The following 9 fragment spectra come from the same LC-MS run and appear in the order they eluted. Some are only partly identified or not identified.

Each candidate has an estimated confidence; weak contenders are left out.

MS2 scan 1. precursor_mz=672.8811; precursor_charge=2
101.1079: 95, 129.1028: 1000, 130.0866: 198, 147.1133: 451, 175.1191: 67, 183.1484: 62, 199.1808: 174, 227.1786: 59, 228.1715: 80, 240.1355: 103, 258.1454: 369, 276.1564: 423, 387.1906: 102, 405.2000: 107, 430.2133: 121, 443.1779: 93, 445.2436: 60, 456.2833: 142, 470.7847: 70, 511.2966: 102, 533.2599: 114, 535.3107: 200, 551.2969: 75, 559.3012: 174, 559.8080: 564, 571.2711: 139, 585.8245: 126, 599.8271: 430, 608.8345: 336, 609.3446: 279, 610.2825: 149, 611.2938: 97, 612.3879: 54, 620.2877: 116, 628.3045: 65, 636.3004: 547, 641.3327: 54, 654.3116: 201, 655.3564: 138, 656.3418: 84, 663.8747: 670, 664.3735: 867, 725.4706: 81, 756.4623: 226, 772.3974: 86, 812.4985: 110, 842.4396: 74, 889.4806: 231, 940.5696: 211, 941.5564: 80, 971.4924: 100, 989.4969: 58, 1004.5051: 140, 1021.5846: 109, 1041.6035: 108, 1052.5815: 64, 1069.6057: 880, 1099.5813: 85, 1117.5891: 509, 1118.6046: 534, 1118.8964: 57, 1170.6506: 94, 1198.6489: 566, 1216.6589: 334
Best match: KVIDRISGAEEK
Estimated probability: 99%
Alternative assignments: none in contention
Order not shown by the fragments: G8-A9
Fragment ions:
a1	101.11
y1-H2O	129.10
y1-NH3	130.09
y1	147.11
b2	228.17
y2-H2O	258.15
y2	276.16
y3-H2O	387.19
y3	405.20
y8++	445.24
b4	456.28
b9++	470.78
y5	533.26
b10++	535.31
y10++	559.30
b11++	599.83
y11++	608.83
b5	612.39
y6	620.29
parent-H2O++	663.87
parent-NH3++	664.37
b6	725.47
b7	812.50
y8	889.48
b9	940.57
y9	1004.51
a10	1041.60
b10-NH3	1052.58
b10	1069.61
y10-H2O	1099.58
y10	1117.59
a11	1170.65
b11	1198.65
y11	1216.66

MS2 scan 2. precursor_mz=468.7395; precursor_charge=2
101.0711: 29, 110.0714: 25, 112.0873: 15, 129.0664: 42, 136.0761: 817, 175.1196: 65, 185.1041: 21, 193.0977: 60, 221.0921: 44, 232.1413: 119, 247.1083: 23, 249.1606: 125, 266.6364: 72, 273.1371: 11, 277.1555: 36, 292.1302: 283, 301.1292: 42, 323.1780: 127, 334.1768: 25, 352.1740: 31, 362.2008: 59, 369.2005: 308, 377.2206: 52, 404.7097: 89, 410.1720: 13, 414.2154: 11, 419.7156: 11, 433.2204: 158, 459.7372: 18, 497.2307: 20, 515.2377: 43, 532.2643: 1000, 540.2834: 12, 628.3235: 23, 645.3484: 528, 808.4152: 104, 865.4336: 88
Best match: AGYIYHGR
Estimated probability: 80%
Alternative assignments: AGYLYHGR (confidence 15%)
I/L variants: identical fragment masses.
Fragment ions (top candidate):
a2	101.07
imm. H	110.07
imm. R-NH3	112.09
b2	129.07
imm. Y	136.08
y1	175.12
int(GY-CO)	193.10
int(GY)	221.09
y2	232.14
int(YI-CO)	249.16
y4++	266.64
int(YH-CO)	273.14
int(YI)	277.16
b3	292.13
int(YH)	301.13
y5++	323.18
int(GYI)	334.18
y3-NH3	352.17
y3	369.20
y6++	404.71
int(IYH)	414.22
y7++	433.22
parent-H2O++	459.74
y4-NH3	515.24
y4	532.26
y5-NH3	628.32
y5	645.35
y6	808.42
y7	865.43

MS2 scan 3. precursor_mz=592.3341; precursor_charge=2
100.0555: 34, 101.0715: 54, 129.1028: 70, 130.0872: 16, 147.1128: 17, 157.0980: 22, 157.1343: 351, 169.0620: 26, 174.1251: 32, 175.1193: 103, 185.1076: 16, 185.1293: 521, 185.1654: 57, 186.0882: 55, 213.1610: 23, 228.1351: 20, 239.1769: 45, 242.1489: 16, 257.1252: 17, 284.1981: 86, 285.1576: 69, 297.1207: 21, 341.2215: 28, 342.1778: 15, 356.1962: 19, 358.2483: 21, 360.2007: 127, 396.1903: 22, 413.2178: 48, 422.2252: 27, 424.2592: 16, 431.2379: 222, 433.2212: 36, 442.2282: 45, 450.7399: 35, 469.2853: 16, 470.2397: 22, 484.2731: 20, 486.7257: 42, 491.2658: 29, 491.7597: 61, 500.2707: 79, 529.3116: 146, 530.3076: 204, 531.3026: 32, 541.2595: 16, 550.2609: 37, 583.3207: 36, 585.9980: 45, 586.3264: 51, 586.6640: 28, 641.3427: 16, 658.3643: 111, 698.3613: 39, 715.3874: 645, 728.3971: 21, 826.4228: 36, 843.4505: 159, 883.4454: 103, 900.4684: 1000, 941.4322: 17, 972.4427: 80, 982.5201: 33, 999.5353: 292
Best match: ALVGQGQVAGQR
Estimated probability: 99%
Alternative assignments: none in contention
Order not shown by the fragments: A1-L2, G10-Q11
Fragment ions:
imm. Q	101.07
int(VG-CO)	129.10
int(VG)	157.10
a2	157.13
y1	175.12
b2	185.13
int(LV-CO)	185.17
int(GQ)	186.09
int(LV)	213.16
int(QV)	228.14
int(AGQ)	257.13
b3	284.20
int(VGQ)	285.16
b4	341.22
int(VGQG)	342.18
int(GQVA)	356.20
y3	360.20
int(QGQV)	413.22
y8++	422.23
y4	431.24
y9-NH3++	442.23
y9++	450.74
b5	469.29
y10-NH3++	491.76
y10++	500.27
y5	530.31
parent-H2O++	583.32
y6-NH3	641.34
y6	658.36
y7-NH3	698.36
y7	715.39
y8-NH3	826.42
y8	843.45
y9-NH3	883.45
y9	900.47
y10-NH3	982.52
y10	999.54

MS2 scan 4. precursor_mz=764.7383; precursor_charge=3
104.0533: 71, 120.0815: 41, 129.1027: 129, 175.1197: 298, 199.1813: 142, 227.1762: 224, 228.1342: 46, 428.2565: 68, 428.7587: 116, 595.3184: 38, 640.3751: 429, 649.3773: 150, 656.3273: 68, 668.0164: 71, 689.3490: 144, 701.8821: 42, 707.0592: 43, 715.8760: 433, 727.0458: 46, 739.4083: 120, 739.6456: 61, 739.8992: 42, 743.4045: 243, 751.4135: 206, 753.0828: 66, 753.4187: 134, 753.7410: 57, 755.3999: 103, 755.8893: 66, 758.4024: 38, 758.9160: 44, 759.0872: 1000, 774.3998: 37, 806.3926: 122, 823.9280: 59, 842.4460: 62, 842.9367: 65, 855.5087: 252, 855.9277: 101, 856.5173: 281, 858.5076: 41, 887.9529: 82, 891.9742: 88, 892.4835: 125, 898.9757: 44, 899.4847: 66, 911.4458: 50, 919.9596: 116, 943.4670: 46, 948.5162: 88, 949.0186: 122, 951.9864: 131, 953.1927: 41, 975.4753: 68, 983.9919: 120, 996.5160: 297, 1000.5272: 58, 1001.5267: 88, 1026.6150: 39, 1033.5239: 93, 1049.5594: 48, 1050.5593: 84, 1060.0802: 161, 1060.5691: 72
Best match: LLVQQVYSPVRWEESM(+15.99)RR
Estimated probability: 90%
Alternative assignments: none in contention
Order not shown by the fragments: Y7-R17
Fragment ions:
imm. M	104.05
y1	175.12
a2	199.18
b2	227.18
y15+++	656.33
y16+++	689.35
y17+++	727.05
parent-CH4SO+++	743.40
y12++	806.39
y13-CH4SO++	823.93
y13++	855.93
y14-CH4SO++	887.95
b15-H2O++	898.98
b15-H2O++ isotope	899.48
y14-NH3++	911.45
y14++	919.96
y15-CH4SO++	951.99
y15-NH3++	975.48
y15++	983.99
y16-CH4SO++	1001.53
y16++	1033.52
b17-H2O++	1050.56

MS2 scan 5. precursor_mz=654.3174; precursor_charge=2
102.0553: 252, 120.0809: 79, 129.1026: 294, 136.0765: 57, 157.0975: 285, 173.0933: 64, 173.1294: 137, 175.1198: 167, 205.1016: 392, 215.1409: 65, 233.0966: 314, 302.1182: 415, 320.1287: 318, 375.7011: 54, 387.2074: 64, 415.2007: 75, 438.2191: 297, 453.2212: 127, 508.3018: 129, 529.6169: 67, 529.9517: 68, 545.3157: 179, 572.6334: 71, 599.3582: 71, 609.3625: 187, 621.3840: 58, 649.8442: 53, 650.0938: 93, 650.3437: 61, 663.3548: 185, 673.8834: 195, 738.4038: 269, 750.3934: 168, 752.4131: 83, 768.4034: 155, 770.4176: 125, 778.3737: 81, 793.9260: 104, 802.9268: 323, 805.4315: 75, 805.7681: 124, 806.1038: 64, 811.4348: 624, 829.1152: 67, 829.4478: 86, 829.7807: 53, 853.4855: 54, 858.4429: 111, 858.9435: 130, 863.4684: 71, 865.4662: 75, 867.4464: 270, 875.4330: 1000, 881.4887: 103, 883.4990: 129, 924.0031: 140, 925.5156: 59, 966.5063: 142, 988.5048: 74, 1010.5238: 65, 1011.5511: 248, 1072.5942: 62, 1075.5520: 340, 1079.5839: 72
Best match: TMSLPDELM(+15.99)VR
Estimated probability: 90%
Alternative assignments: none in contention
Order not shown by the fragments: T1-M2, E7-V10
Fragment ions:
imm. E	102.06
y1	175.12
a2	205.10
b2	233.10
b3-H2O	302.12
b3	320.13
b4-H2O	415.20
y7++	438.22
y5-CH4SO	599.36
y5	663.35
y6	778.37
y7-CH4SO	811.43
y7	875.43
y8	988.50
y9-CH4SO	1011.55
y9	1075.55

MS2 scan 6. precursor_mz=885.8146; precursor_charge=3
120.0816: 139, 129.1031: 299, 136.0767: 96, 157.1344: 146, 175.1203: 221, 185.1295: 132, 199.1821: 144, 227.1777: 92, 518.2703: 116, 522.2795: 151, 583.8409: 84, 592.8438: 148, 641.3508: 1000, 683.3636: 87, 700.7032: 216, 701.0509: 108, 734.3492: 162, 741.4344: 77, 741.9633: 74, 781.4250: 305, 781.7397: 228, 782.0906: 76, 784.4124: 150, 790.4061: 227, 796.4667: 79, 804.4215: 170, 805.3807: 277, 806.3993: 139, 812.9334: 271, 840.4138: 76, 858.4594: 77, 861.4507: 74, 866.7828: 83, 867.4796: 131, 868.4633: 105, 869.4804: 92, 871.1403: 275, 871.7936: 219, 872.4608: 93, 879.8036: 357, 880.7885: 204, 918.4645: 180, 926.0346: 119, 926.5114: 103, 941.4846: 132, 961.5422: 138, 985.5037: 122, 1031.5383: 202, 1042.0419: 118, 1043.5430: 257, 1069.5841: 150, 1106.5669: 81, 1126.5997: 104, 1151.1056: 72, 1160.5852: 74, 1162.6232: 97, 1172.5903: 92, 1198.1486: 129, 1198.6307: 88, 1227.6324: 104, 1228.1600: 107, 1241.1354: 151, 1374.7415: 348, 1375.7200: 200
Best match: AIELELGRQRDTLELIASENAASR
Estimated probability: 90%
Alternative assignments: none in contention
Order not shown by the fragments: A1-I2, L4-R10, T12-L13, S18-E19, A21-S23
Fragment ions:
a2	157.13
y1	175.12
b2	185.13
int(LI-CO)	199.18
int(LI)	227.18
y5	518.27
b10++	583.84
b11++	641.35
b12-NH3++	683.36
y7	734.35
y21+++	781.43
b14-NH3++	804.42
y8	805.38
b14++	812.93
b15++	869.48
parent-H2O+++	879.80
y9	918.46
b16++	926.03
b17++	961.54
y18-NH3++	985.50
y10	1031.54
y19-NH3++	1042.04
b19++	1069.58
y20-NH3++	1106.57
b20++	1126.60
y11	1160.59
y21-H2O++	1162.62
y22-NH3++	1227.63
b23++	1241.14
y13	1374.74

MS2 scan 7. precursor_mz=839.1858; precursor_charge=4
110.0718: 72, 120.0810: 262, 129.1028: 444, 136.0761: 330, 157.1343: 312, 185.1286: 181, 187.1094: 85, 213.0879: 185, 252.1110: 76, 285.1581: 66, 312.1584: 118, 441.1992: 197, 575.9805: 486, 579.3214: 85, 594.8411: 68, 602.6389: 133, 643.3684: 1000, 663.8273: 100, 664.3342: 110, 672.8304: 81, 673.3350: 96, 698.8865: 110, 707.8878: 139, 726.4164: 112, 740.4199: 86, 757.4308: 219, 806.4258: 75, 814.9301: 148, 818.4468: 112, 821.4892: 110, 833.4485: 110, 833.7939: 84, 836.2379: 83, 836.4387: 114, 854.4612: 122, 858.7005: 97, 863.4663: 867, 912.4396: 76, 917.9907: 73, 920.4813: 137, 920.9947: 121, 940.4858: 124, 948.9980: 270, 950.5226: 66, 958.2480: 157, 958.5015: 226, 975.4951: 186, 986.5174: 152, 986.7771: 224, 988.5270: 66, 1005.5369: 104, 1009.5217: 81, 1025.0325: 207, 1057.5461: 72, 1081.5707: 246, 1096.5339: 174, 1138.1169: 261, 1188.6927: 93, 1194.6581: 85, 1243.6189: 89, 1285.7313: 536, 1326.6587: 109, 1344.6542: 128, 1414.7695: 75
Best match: ALYGADKVYDFTLGNPDVEPPAAFKEELRK
Estimated probability: 90%
Alternative assignments: none in contention
Order not shown by the fragments: A1-L2, Y3-V8, Y9-D10, P21-K30
Fragment ions:
imm. F	120.08
y1-H2O	129.10
imm. Y	136.08
a2	157.13
b2	185.13
int(PD)	213.09
int(LGN)	285.16
int(PDV)	312.16
int(PDVE)	441.20
y15+++	575.98
y10++	594.84
y11++	643.37
b12-H2O++	663.83
b12-H2O++ isotope	664.33
b12++	672.83
b12++ isotope	673.34
y12-H2O++	698.89
y12++	707.89
y13++	757.43
y14-NH3++	806.43
y14++	814.93
b8	818.45
y15-H2O++	854.46
y15++	863.47
b17-NH3++	912.44
y16++	920.48
y17-NH3++	940.49
y17++	949.00
y18++	1005.54
b10	1096.53
y10	1188.69
b11	1243.62
y11	1285.73
b12-H2O	1326.66
b12	1344.65
y12	1414.77

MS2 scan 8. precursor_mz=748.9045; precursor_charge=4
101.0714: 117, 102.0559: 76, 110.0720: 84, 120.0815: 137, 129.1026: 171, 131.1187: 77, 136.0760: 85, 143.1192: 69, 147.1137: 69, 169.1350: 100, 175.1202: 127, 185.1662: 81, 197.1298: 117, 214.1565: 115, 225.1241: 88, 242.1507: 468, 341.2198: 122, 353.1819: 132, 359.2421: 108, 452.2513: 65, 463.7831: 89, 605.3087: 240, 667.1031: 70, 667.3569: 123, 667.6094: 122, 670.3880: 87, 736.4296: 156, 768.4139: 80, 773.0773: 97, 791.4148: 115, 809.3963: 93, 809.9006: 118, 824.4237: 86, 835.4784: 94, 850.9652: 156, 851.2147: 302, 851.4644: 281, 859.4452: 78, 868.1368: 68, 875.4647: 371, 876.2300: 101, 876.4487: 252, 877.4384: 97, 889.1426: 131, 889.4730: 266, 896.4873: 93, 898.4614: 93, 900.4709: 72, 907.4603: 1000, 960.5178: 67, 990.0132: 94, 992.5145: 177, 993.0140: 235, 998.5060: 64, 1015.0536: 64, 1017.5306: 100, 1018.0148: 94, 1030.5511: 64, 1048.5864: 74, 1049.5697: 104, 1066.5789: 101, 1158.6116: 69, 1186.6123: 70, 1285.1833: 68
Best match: QLQVLGEQLGIPVFSM(+15.99)GDRHTPVDIAR
Estimated probability: 90%
Alternative assignments: none in contention
Order not shown by the fragments: Q1-L2, Q3-Q8, P12-V13, F14-T21, P22-D24, I25-A26
Fragment ions:
a1	101.07
imm. E	102.06
imm. H	110.07
imm. F	120.08
int(PV-CO)	169.14
y1	175.12
int(PV)	197.13
a2	214.16
b2-NH3	225.12
b2	242.15
int(LQV)	341.22
b3-NH3	353.18
y3	359.24
b4-NH3	452.25
y16+++	605.31
y6	670.39
y14++	809.40
y14++ isotope	809.90
y16-CH4SO++	875.46
b8	896.49
y16-H2O++	898.46
y16++	907.46
y18-CH4SO++	960.52
y18++	992.51
y18++ isotope	993.01
b10-H2O	1048.59
b10-NH3	1049.57
b10	1066.58

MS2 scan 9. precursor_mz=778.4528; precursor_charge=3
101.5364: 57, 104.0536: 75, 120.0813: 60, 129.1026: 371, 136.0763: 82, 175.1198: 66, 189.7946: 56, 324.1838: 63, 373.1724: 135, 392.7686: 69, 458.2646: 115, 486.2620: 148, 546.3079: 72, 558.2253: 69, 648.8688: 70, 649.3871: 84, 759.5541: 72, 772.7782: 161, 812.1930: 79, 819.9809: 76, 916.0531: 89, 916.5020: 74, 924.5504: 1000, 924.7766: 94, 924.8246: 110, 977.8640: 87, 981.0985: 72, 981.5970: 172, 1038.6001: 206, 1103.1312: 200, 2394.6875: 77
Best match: KEDIPLLVEHFIDRLNILR
Estimated probability: 90%
Alternative assignments: none in contention
Order not shown by the fragments: P5-E9, H10-D13, R14-L18
Fragment ions:
imm. F	120.08
y1	175.12
b3	373.17
y6++	392.77
a4	458.26
b4	486.26
y10++	648.87
parent-NH3+++	772.78
y15++	924.55
y16++	981.10
y17++	1038.60
y18++	1103.13

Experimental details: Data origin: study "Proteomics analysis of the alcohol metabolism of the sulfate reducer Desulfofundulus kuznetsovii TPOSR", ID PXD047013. The sample material stems from Desulfofundulus sp. TPOSR. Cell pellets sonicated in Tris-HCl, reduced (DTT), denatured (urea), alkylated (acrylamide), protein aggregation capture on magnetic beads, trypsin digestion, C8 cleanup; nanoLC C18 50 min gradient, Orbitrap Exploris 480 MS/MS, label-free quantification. Conditions of this sample: strain: TPOSR (DSM 110707); genome: GCF_011393055.1; material: cells; treatment: lactate (20 mM) as electron donor; time: mid-exponential phase. The digestion used trypsin. How were the spectra acquired? On Orbitrap Exploris 480, using HCD.